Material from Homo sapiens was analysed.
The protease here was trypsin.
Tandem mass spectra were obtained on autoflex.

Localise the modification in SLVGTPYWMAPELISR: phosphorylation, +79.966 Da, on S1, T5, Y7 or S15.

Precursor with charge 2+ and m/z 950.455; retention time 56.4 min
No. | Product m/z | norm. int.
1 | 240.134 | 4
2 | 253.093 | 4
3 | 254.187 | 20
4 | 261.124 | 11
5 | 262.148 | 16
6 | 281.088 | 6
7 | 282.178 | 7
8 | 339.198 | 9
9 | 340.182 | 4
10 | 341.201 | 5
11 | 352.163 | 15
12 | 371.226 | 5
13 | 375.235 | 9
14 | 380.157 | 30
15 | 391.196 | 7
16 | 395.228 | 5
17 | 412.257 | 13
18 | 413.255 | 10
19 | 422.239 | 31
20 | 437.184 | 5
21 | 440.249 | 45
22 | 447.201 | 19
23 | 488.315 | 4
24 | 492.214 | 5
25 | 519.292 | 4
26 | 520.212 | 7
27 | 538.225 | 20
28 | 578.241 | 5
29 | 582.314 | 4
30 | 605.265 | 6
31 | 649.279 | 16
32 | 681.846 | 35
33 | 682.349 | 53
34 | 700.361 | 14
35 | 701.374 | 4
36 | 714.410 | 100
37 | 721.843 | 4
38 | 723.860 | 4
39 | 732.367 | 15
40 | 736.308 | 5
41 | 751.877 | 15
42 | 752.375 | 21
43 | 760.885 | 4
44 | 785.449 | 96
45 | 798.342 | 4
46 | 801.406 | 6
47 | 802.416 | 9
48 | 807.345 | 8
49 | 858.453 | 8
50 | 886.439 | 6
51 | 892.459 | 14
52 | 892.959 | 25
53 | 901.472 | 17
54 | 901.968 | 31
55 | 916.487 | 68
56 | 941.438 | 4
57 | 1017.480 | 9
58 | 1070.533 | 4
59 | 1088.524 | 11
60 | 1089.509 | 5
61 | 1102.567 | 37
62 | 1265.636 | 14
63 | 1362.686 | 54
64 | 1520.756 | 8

The assignment to S1 agrees with b3 at 380.157, y12^2 at 732.367 and y13 at 1520.756, while the assignment to T5 does not. A modification at S1 accounts for b3 at 380.157, y11^2 at 681.846 and y11 at 1362.686, whereas one at Y7 does not. Fits S1, not S15: y6 at 714.410, y7 at 785.449 and y8 at 916.487. The site is S1: S[Phospho]LVGTPYWMAPELISR.

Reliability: almost certain
Assignments: 714.410 y6; 785.449 y7; 916.487 y8; 1362.686 y11; 682.349 y11^2 iso1; 440.249 b5-H3PO4; 1102.567 y9; 681.846 y11^2; 901.968 p-H3PO4^2 iso1; 380.157 b3; 752.375 y13-NH3^2; 538.225 b5; 447.201 int. PYW; 901.472 p-H3PO4^2; 262.148 y2; 649.279 int. PYWMA; 732.367 y12^2; 352.163 a3; 751.877 y13-H2O^2; 1265.636 y10; 700.361 b7-H3PO4; 261.124 int. PY; 1088.524 b10-H3PO4; 375.235 y3; 339.198 b4-H3PO4; 1017.480 b9-H3PO4; 1520.756 y13; 858.453 y15-NH3^2; 282.178 b3-H3PO4; 520.212 b5-H2O; 801.406 y14-H2O^2; 886.439 b8-H3PO4; 281.088 b2; 371.226 int. LVGT; 437.184 b4; 578.241 int. PYWM; 723.860 y12-NH3^2; 941.438 p-H2O^2; 253.093 a2; 760.885 y13^2; 488.315 y4; 798.342 b7